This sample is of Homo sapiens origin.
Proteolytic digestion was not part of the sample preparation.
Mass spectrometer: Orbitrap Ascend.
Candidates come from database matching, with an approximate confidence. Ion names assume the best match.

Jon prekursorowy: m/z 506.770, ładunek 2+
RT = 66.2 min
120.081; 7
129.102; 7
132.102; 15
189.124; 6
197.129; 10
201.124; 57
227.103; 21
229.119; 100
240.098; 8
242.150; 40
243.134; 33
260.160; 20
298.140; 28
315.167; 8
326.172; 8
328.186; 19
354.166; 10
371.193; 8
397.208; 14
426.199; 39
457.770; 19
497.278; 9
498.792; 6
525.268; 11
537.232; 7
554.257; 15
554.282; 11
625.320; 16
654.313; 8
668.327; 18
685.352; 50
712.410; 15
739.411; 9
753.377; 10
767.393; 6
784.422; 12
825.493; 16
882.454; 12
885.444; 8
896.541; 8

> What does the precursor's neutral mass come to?
The value is 1011.525 Da, the product of (m/z − 1.00728) and 2.

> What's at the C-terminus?
Leucine or isoleucine (L/I).

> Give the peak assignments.
132.102,y1 +L
260.160,y2 +Q
685.352,y6
784.422,y7 +V
229.119,b2 +VE
328.186,b3 +V
554.282,b5 +PE
625.320,b6 +A
753.377,b7 +Q
242.150,y2-H2O
243.134,y2-NH3
371.193,y3-NH3
668.327,y6-NH3
767.393,y7-NH3
201.124,a2
197.129,internal-VP
227.103,internal-PE
298.140,internal-PEA
326.172,internal-EVP
397.208,internal-VPEA
426.199,internal-PEAQ
554.257,internal-PEAQQ

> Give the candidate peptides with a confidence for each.
VEVPEAQQL (99%)